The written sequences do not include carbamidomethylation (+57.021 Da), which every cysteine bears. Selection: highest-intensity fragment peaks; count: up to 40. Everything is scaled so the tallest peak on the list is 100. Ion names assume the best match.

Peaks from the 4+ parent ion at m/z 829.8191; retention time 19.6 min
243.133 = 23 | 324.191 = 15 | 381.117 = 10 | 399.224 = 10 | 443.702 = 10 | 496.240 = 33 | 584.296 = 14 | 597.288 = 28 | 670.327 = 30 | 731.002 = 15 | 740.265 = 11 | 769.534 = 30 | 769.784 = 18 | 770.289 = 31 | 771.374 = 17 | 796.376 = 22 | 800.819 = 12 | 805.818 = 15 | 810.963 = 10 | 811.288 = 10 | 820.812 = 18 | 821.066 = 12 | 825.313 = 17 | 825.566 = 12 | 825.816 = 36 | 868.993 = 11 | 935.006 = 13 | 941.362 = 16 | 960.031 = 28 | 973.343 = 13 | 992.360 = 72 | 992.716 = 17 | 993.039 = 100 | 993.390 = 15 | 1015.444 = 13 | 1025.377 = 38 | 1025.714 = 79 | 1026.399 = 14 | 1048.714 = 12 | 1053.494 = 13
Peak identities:
y(6)	670.327
y(7) +T	771.374
y(8) 2+ +D	443.702
y(9) +E	1015.444
y(25) 3+	935.006
y(26) 3+ +D	973.343
y(27) 3+ +G	992.360
y(28) 3+ +V	1025.377
b(2) +EL	243.133
b(4) +VG	399.224
b(3)-H2O	324.191
b(5)-H2O	496.240
b(6)-H2O	597.288
precursor-H2O 4+	825.313
precursor-NH3 4+	825.566
precursor-NH3 4+ isotope	825.816
y(28) 3+ isotope	1025.714
Peptide matches:
#1 ELVGDTGS[Phospho]QEGDHEPS[Phospho]GSETEEDTSSSPHR (prob. 20%)
#2 ELVGDTGSQEGDHEPS[Phospho]GS[Phospho]ETEEDTSSSPHR (prob. 20%)
#3 ELVGDTGS[Phospho]QEGDHEPSGS[Phospho]ETEEDTSSSPHR (prob. 20%)
#4 ELVGDTGSQEGDHEPSGS[Phospho]ET[Phospho]EEDTSSSPHR (prob. 10%)
#5 another sequence or form (prob. 30%)
Too few site-determining ions to place the modification firmly.

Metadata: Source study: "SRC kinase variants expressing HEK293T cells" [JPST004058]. Sample from Homo sapiens. Recorded for this sample: strain: HEK293T; material: cell lysate; extract: TiO2 phosphopeptide enrichment; genotype: GFP only (control). Proteolysis was carried out with trypsin.